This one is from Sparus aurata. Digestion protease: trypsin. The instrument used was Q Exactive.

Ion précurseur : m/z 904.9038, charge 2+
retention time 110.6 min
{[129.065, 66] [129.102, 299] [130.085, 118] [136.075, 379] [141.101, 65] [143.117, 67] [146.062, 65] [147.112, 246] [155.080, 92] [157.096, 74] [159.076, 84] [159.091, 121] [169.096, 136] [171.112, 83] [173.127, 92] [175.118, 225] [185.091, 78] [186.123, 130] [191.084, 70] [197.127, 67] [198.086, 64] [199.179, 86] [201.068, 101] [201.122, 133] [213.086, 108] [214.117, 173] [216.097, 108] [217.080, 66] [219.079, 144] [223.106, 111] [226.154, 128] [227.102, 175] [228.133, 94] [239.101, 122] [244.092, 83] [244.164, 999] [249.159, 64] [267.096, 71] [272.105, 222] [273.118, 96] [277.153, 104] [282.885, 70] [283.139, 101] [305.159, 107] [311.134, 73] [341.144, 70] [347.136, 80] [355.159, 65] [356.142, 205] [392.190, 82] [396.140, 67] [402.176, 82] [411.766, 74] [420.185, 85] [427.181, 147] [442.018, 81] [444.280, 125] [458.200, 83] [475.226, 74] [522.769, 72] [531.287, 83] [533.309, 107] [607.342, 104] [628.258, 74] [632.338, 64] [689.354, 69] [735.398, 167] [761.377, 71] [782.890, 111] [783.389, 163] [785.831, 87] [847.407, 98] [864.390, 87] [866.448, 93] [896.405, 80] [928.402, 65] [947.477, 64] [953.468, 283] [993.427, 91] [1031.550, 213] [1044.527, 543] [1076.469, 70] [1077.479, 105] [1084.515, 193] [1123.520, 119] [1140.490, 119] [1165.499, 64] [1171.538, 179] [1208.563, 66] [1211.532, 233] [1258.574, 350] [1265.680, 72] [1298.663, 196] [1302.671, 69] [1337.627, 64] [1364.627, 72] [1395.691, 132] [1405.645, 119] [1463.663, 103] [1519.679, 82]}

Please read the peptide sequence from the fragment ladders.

Precursor m/z 904.9038, charge 2+, neutral mass 1807.793 Da.

y series, read from the C-terminus, starting from water plus a proton (19.018):
y1 147.112: +128.094 = K
y2 244.164: +97.052 = P
y4 444.280: +200.116 = a gap, perhaps L/I + S, or T + V
y5 607.342: +163.062 = Y
y? 735.398: +128.056 = a gap, perhaps Q, or A + G
y? 866.448: +131.050 = M
y? 953.468: +87.020 = S
y? 1084.515: +131.047 = M
y? 1171.538: +87.023 = S
y? 1258.574: +87.036 = S
y? 1405.645: +147.071 = F
y? 1519.679: +114.034 = a mass that would fit N, or G + G
MH+ minus the last y ion: 289.12 = an open gap

b ions, from the N-terminus, starting at a proton (1.007):
b2 219.079: +218.072 = a gap, perhaps A + M(+15.99), or M + S
b? 347.136: +128.057 = a gap, perhaps Q, or A + G

The complement of y 1519.679 lies 71.05 from b 219.079: A
The complement of y 1519.679 lies 57.01 from b 347.136: G
The complement of y 1405.645 lies 57.03 from b 347.136: G

Sequence with mass gaps: {218.072}AGGFSSMSM{128.056}Y{200.116}PK.

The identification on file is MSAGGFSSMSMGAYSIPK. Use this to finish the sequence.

The gap of 218.072 is MS, calculated 218.073.
The gap of 128.056 is GA, calculated 128.059.
The gap of 200.116 is SI, calculated 200.116.
Whole peptide: calculated 1807.794 Da, measured 1807.793.

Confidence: firm, 99%
Fragment annotation:
129.10	y1-H2O
130.09	y1-NH3
136.08	immonium Y
147.11	y1
191.08	a2
198.09	int. SAG-H2O
201.07	b2-H2O
216.10	int. SAG
219.08	b2
226.15	y2-H2O
244.16	y2
272.11	b3-H2O
273.12	int. SAGG
347.14	b4
444.28	y4
607.34	y5
735.40	y7
866.45	y8
953.47	y9
1084.52	y10
1171.54	y11
1258.57	y12
1405.65	y13
1519.68	y15